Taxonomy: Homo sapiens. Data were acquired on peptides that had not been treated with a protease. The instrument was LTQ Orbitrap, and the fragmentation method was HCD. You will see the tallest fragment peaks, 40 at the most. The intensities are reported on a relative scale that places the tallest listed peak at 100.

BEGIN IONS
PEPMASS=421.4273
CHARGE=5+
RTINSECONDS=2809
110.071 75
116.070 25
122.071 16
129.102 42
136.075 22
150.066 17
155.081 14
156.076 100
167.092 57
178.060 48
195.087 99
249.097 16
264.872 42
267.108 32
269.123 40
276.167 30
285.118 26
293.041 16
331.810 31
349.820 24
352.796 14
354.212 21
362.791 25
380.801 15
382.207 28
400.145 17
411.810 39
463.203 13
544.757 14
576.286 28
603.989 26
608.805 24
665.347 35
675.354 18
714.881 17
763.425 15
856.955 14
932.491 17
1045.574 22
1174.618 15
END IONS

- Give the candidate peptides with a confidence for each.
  {"VGHPGNLVIKQRFSGIDEH": "99%"}

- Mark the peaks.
  y1 156.08
y2 285.12
y3 400.15
y9^2+ 544.76
y10^2+ 608.81
y11^2+ 665.35
y12^2+ 714.88
y15^2+ 856.96
y16^3+ 603.99
b7 675.35
y2-18 267.11
a2 129.10
int PGN 269.12
int PGNL 382.21
imm H 110.07

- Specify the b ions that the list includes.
  b7.

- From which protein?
  Nidogen-1 (NID1, P14543), residues 525 to 543.

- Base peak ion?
  Peak at m/z 156.076, assigned y1: the last residue (H), charge 1+.